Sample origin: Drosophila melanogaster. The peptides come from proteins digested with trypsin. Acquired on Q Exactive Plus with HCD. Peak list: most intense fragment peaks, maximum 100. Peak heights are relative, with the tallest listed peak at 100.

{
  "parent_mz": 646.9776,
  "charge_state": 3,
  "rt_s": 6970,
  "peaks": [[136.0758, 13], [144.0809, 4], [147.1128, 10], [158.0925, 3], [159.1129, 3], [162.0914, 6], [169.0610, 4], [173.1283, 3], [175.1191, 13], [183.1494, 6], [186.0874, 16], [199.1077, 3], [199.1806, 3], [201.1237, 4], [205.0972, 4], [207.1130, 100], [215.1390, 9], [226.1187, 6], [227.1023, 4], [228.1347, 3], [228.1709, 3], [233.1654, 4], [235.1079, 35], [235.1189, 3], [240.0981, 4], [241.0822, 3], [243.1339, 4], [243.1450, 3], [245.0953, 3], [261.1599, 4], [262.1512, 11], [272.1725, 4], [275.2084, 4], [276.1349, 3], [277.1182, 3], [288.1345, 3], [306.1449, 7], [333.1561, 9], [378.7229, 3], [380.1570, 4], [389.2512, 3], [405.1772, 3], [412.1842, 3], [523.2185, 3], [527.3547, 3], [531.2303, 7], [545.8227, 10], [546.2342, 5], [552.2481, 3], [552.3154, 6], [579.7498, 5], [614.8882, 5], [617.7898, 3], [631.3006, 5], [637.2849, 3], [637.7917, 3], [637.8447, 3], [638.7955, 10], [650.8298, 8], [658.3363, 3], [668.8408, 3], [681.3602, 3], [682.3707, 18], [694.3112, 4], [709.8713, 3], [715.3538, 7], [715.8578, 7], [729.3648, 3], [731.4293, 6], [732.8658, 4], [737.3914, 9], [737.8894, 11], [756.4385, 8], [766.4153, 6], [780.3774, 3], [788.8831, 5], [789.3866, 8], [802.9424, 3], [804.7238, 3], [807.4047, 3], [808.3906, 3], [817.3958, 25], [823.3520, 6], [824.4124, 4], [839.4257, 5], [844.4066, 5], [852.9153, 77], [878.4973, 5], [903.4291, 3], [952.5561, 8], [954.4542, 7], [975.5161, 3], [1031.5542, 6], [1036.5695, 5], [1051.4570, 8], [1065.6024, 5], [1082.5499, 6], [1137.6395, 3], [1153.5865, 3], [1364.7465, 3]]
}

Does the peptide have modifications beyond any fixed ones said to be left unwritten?
No, none.

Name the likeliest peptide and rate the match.
SFAGFEFAKDSAEYNKK
Assignment confidence: 0.99

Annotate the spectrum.
136.0758 is Y immonium, 147.1128 is y1, 205.0972 is internal-GF, 207.1130 is a2, 235.1079 is b2, 243.1450 is internal-NK, 275.2084 is y2, 276.1349 is internal-FAG, 277.1182 is internal-FE, 288.1345 is b3-H2O, 306.1449 is b3, 389.2512 is y3, 405.1772 is internal-AGFE, 552.3154 is y4, 650.8298 is y11++, 681.3602 is y5, 694.3112 is b13++, 715.3538 is y12++, 715.8578 is y12++ isotope, 780.3774 is y13-NH3++, 788.8831 is y13++, 789.3866 is y13++ isotope, 808.3906 is y14-H2O++, 817.3958 is y14++, 839.4257 is y7, 844.4066 is y15-NH3++, 852.9153 is y15++, 954.4542 is y8, 1082.5499 is y9, 1153.5865 is y10
Likely also present: GQFLQPENAPVPEKLNR (3+, m/z 646.35): 175.1191 is y1, 186.0874 is b2, 333.1561 is b3, 756.4385 is y6, 952.5561 is y8, 1137.6395 is y10